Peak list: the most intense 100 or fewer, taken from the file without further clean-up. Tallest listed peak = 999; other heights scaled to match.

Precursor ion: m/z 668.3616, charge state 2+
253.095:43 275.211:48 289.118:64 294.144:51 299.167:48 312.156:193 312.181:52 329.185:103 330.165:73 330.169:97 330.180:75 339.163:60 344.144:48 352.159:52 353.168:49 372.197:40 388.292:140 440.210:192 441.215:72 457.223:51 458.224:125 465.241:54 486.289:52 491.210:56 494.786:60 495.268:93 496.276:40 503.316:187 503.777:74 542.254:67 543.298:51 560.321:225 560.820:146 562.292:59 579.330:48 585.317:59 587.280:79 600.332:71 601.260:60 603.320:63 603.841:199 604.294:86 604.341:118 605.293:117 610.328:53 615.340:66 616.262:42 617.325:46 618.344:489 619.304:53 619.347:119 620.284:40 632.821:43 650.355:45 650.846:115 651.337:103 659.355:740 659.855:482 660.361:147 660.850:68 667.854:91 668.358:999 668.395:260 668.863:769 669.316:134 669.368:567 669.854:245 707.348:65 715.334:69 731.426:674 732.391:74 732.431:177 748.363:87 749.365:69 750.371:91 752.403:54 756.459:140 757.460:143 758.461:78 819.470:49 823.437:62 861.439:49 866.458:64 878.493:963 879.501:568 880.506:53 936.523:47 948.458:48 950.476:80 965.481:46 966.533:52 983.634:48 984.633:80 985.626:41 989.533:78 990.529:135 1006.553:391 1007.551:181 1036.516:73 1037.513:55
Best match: ESLQFLDDLKK
Confidence: 99%
Close rivals: none in contention
Mods: none
Calculated mass: 1334.7082 Da
Intensity explained: 68%
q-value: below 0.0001
Measured neutral mass: 1334.709 Da
Residues the ladder does not order: none
Peak identities: parent 2+ (668.358), y7 (878.493), parent 2+ iso1 (668.863), parent-H2O 2+ (659.355), y6 (731.426), y7 iso1 (879.501), parent 2+ iso2 (669.368), y5 (618.344), parent-H2O 2+ iso1 (659.855), y8 (1006.553), y9 2+ (560.321), y10 2+ (603.841), b3-H2O (312.156), b4-H2O (440.210), y4 (503.316), y8 iso1 (1007.551), y6 iso1 (732.431), parent-H2O 2+ iso2 (660.361), y9 2+ iso1 (560.820), y3 (388.292), b4 (458.224), y5 iso1 (619.347), y10 2+ iso1 (604.341), b5 (605.293), y8-NH3 2+ (495.268), b5-H2O (587.280), y8-NH3 (989.533), y8 2+ (503.777), b3 (330.165), b4-H2O iso1 (441.215), y5-H2O (600.332), internal FLDD (491.210), y7 iso2 (880.506), y4-NH3 (486.289), y2 (275.211), internal LDD (344.144)

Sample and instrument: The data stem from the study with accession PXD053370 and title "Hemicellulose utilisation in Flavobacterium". Material from Flavobacterium sp. F52 was analysed. Recorded for this sample: material: whole cells; medium: minimal A medium with glucose. The digest was prepared with trypsin. Recorded on Orbitrap Fusion.